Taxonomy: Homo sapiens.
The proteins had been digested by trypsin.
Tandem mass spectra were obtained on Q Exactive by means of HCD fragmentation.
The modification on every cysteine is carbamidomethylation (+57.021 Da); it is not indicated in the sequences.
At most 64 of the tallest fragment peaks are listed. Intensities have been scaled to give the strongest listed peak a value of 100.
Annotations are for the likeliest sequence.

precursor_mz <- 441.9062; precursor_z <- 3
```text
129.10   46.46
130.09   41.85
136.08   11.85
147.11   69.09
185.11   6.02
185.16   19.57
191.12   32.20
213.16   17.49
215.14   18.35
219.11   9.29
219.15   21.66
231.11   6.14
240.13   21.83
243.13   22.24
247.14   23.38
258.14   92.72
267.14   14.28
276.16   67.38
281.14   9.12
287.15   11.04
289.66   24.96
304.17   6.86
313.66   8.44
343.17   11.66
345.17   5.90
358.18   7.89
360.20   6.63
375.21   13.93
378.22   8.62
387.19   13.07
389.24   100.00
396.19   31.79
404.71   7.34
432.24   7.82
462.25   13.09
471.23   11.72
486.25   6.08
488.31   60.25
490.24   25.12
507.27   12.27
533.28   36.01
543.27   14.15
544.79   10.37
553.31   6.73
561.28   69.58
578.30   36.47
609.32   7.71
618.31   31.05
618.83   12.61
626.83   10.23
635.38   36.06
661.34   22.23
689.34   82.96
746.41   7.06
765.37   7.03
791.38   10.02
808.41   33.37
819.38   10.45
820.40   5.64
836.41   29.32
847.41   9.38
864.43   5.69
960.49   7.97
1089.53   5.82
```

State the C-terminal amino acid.
Residue: lysine (K).

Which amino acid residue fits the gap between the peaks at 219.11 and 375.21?
Observed 156.10, residue mass 156.10, matched to arginine (R).

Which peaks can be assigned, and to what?
147.11 (y1), 276.16 (y2), 389.24 (y3), 488.31 (y4), 635.38 (y5), 553.31 (y9++), 626.83 (y10++), 219.11 (b2), 375.21 (b3), 432.24 (b4), 561.28 (b5), 281.14 (b5++), 689.34 (b6), 345.17 (b6++), 836.41 (b7), 129.10 (y1-H2O), 130.09 (y1-NH3), 258.14 (y2-H2O), 746.41 (y6-NH3), 544.79 (y9-NH3++), 543.27 (b5-H2O), 819.38 (b7-NH3), 191.12 (a2), 533.28 (a5), 661.34 (a6), 808.41 (a7), 185.16 (internal VL-CO), 213.16 (internal VL), 215.14 (internal LE-CO), 219.15 (internal FV-CO), 243.13 (internal LE), 247.14 (internal FV), 304.17 (internal FR), 343.17 (internal RGE), 471.23 (internal RGEQ), 490.24 (internal FRGE)

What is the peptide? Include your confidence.
* AFRGEQFVLEK: secure, 99%

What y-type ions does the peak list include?
y1, y2, y3, y4, y5, y9 and y10.